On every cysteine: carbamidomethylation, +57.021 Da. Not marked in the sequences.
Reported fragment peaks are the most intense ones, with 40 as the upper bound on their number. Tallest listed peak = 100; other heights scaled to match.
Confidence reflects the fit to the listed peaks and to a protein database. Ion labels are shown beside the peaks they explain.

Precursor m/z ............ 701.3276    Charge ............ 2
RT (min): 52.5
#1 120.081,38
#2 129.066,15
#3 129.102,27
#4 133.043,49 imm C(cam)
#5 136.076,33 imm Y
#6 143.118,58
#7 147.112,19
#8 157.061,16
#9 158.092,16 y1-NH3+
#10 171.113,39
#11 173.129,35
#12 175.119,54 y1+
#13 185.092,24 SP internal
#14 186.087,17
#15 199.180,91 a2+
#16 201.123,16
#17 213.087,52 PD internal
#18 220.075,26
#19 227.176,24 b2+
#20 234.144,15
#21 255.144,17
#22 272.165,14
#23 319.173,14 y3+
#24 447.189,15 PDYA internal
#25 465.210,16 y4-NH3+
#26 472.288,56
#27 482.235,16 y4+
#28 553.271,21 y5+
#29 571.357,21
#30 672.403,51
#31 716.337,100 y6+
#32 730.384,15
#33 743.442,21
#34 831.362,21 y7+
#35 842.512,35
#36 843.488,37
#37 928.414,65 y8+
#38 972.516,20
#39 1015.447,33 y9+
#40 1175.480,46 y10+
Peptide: LICSPDYAYGSR [99%]
Share of listed intensity explained: 53%; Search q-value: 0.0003; Protein: Peptidyl-prolyl cis-trans isomerase Fkbp12 (Fkbp12, P48375); Species: Drosophila melanogaster

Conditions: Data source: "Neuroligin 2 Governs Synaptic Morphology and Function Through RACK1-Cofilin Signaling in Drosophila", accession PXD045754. The sample comes from Drosophila melanogaster. The study asks how Drosophila Neuroligin 2 (DNlg2) controls F-actin assembly at the neuromuscular junction. Mass spectrometry was used to find DNlg2-interacting proteins. One experiment used GFP-Trap pull-down of EGFP-tagged DNlg2 against a GFP-only control. The other used GST pull-downs of the extracellular and intracellular DNlg2 fragments incubated with adult fly head lysate. Conditions of this sample: extract: affinity pull-down. The digesting enzyme was trypsin. Instrument: Q Exactive; fragmentation: HCD.